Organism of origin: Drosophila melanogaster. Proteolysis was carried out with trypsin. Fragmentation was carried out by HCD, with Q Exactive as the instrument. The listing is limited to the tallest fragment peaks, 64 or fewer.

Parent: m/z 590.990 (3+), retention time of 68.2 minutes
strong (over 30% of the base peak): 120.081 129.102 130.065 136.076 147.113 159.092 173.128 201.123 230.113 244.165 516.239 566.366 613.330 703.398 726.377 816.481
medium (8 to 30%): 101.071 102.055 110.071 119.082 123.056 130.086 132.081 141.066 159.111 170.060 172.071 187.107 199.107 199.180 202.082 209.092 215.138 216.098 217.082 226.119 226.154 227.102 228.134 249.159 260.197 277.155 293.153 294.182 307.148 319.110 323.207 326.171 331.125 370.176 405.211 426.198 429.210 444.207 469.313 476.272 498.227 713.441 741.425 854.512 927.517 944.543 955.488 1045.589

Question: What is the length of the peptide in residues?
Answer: Residues: 16.

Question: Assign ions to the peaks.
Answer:
- y1, 147.113
- y2, 260.197
- y4, 476.272
- y6, 703.398
- y7, 816.481
- y8, 944.543
- y9, 1045.589
- b4, 429.210
- b5, 516.239
- b6^2, 307.148
- b7, 726.377
- b9, 955.488
- y1-H2O, 129.102
- y1-NH3, 130.086
- y8-NH3, 927.517
- b2-NH3, 226.119
- b5-H2O, 498.227
- b8-H2O^2, 405.211
- internal-NSE, 331.125
- internal-LNSE, 444.207
- Q immonium, 101.071
- E immonium, 102.055

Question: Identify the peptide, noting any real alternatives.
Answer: NKGESPLTQLLNSEIK
Confidence: 99%